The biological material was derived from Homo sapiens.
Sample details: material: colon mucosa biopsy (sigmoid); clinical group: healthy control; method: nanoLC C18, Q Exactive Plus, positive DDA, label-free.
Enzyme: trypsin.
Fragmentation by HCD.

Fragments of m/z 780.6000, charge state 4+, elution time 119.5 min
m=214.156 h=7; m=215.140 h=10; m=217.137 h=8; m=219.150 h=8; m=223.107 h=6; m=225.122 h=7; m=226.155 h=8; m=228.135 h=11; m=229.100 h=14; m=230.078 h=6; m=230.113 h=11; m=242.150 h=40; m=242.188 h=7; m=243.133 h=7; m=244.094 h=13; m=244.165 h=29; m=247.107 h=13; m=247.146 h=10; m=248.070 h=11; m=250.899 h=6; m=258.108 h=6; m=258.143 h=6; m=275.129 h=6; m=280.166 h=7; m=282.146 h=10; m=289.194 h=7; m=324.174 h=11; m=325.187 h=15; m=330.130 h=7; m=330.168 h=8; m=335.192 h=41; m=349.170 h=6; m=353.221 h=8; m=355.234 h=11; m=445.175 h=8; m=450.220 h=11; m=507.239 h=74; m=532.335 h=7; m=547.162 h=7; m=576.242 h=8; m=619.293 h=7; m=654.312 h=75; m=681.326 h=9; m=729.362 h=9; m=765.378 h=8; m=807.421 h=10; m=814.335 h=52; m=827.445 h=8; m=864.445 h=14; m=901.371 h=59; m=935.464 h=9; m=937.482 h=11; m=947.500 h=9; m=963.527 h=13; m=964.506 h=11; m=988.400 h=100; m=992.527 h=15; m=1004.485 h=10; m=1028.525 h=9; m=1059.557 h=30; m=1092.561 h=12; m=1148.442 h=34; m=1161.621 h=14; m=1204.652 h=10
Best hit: LPMPNLKDELHHSGWNTC[+57.0215]SSC[+57.0215]FGDSTK selected as M+1 (more likely than not, 70%); alternatively LPMPNLKDELHHSGWN[+0.9840]TC[+57.0215]SSC[+57.0215]FGDSTK (less likely, 10%); alternatively LPMPN[+0.9840]LKDELHHSGWNTC[+57.0215]SSC[+57.0215]FGDSTK (less likely, 10%)
Protein: Methanethiol oxidase (SELENBP1, Q13228)
Residues: 63-89
Protein's organism: Homo sapiens
Neutral mass: 3118.371 Da (M+1 peak)
Assigned peaks (top candidate): 988.400 y9; 654.312 y6; 507.239 y5; 901.371 y8; 814.335 y7; 335.192 y3; 1148.442 y10; 325.187 PNL internal; 229.100 PM internal; 228.135 NL internal; 248.070 C[+57.0215]S internal; 450.220 y4; 324.174 b3-H2O; 215.140 EL-CO internal; 935.464 b16^2+; 242.188 LK internal; 243.133 EL internal; 225.122 EL-H2O internal